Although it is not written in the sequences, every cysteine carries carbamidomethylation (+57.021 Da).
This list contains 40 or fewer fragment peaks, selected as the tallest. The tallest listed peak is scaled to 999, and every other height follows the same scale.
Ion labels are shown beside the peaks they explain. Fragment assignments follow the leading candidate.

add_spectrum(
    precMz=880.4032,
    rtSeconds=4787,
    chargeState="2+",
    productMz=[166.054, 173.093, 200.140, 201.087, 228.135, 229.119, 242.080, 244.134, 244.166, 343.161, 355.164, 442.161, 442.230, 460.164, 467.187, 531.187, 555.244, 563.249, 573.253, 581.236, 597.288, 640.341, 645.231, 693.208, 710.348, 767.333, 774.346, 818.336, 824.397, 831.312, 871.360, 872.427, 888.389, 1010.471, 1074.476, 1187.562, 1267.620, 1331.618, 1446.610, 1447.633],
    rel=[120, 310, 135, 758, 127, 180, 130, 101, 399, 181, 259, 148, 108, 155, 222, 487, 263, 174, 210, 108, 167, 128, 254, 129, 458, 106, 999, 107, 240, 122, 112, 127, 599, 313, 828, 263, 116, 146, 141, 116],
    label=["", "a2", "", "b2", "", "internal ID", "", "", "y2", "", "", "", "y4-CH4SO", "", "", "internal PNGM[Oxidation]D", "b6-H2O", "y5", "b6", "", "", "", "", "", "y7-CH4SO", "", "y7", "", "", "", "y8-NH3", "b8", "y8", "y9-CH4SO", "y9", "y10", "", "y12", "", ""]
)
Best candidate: AEIDGSIWNPNGM[Oxidation]DPK
Assignment confidence: almost certain
PTMs: oxidation on M13
Theoretical neutral mass: 1758.7883 Da
Intensity explained: 67%
Bond coverage: 8 of 15
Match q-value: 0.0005
Protein: glutamate dehydrogenase [NAD(P)(+)] (glud1b, Q6P3L9)
Observed mass: 1758.792 Da
Peptide ends: one end was not made by the enzyme
Order not fixed by the main ion series: A1-E2, I3-D4, G5-S6, P10-N11, G12-D14, P15-K16

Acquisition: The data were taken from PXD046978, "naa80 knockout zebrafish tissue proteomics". The origin of the sample is Danio rerio. The sample: material: gut; genotype: wild type. Enzyme used for proteolysis: trypsin. Fragmentation was carried out by HCD, with Orbitrap Exploris 480 as the instrument.